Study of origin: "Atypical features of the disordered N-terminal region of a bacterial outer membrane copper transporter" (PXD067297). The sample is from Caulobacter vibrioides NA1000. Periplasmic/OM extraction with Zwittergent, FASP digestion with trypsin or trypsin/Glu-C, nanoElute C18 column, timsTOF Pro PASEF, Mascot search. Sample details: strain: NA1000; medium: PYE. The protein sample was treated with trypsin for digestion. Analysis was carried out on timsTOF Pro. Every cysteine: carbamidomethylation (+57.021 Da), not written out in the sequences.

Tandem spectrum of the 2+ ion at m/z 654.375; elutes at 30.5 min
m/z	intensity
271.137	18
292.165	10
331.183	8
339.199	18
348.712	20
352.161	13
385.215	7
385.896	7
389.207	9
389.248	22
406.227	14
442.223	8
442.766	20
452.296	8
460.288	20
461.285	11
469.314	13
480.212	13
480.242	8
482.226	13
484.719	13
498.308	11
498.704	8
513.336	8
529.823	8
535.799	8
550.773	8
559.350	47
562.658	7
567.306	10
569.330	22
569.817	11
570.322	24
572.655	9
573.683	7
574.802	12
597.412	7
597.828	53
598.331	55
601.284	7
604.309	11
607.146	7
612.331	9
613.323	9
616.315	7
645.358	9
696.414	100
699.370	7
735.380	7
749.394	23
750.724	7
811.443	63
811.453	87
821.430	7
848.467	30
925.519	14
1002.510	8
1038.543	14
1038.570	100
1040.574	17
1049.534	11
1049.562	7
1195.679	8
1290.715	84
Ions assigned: y3 at 389.248; y4 at 460.288; y5 at 559.350; y6 at 696.414; y6^2 at 348.712; y7 at 811.443; y7^2 at 406.227; y9 at 1038.570; y10^2 at 569.330; y11^2 at 597.828; b6 at 612.331; b7 at 749.394; b8 at 848.467; precursor-18^2 at 645.358; internal-DHV at 352.161; y11^2+i at 598.331
Plausible peptides:
1. LGVNIDHVATIR	secure
Modifications: none | Elemental formula: C57H98N18O17 | Explained intensity: 48% | Stretches of unproven order: N4-I5, T10-R12